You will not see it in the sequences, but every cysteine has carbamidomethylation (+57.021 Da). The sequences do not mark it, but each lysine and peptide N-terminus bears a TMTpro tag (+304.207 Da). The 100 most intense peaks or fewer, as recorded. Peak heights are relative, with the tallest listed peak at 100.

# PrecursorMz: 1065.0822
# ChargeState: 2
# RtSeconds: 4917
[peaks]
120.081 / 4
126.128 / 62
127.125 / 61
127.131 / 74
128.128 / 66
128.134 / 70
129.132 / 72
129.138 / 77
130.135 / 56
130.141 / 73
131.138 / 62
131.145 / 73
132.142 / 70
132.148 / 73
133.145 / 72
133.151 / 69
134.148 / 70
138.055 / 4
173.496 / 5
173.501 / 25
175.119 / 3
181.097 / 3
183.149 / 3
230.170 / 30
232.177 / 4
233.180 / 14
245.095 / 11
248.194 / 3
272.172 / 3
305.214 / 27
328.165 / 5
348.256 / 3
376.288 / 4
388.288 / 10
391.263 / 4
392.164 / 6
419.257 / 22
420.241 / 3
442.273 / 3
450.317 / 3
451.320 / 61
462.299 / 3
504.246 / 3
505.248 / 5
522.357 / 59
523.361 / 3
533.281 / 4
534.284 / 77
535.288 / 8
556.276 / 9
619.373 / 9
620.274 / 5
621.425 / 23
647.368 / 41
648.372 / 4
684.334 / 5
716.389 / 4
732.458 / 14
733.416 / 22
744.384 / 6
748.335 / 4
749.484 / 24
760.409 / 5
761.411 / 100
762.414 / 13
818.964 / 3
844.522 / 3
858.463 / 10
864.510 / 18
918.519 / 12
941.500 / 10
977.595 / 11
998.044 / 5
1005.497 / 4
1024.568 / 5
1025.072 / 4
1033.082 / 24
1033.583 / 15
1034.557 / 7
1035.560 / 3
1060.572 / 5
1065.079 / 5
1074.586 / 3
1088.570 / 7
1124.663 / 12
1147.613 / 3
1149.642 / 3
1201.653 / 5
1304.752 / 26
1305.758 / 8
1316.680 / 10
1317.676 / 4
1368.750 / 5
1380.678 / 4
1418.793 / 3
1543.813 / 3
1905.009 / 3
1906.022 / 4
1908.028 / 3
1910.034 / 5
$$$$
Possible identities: {"NDLNPM[Oxidation]FLDQVAK": "99%"}
Modified residues: oxidation on M6
Precursor error: +0.7 ppm
Share of listed intensity explained: 89%
Backbone bonds with an ion: 12 of 12
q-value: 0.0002
Fragment ions: 120.081 -> F immonium; 126.128 -> tag reporter; 127.125 -> tag reporter; 127.131 -> tag reporter; 128.128 -> tag reporter; 128.134 -> tag reporter; 129.132 -> tag reporter; 129.138 -> tag reporter; 130.135 -> tag reporter; 130.141 -> tag reporter; 131.138 -> tag reporter; 131.145 -> tag reporter; 132.142 -> tag reporter; 132.148 -> tag reporter; 133.145 -> tag reporter; 133.151 -> tag reporter; 134.148 -> tag reporter; 245.095 -> internal PM[Oxidation]; 305.214 -> tag ion; 391.263 -> a1; 392.164 -> internal PM[Oxidation]F; 419.257 -> b1; 451.320 -> y1; 504.246 -> internal FLDQ; 505.248 -> internal PM[Oxidation]FL; 522.357 -> y2; 523.361 -> y2 13C; 534.284 -> b2; 535.288 -> b2 13C; 619.373 -> a3; 620.274 -> internal PM[Oxidation]FLD; 621.425 -> y3; 647.368 -> b3; 648.372 -> b3 13C; 732.458 -> y4-NH3; 733.416 -> a4; 744.384 -> b4-NH3; 748.335 -> internal PM[Oxidation]FLDQ; 749.484 -> y4; 761.411 -> b4; 762.414 -> b4 13C; 858.463 -> b5; 864.510 -> y5; 941.500 -> b6-CH4SO; 977.595 -> y6; 1005.497 -> b6; 1033.082 -> precursor-CH4SO++; 1033.583 -> precursor-CH4SO++ 13C; 1065.079 -> precursor++; 1088.570 -> b7-CH4SO; 1124.663 -> y7; 1201.653 -> b8-CH4SO; 1304.752 -> y9-CH4SO; 1305.758 -> y9-CH4SO 13C; 1316.680 -> b9-CH4SO; 1317.676 -> b9-CH4SO 13C; 1368.750 -> y9; 1380.678 -> b9; 1418.793 -> y10-CH4SO; 1543.813 -> b11-CH4SO

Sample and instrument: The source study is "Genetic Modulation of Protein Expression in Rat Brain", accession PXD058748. The sample comes from Rattus norvegicus. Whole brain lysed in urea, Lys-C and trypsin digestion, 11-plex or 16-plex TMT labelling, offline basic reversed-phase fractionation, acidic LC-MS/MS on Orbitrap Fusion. Sample conditions: material: whole brain. Proteins were digested with trypsin. MS instrument: Orbitrap Fusion | fragmentation: HCD.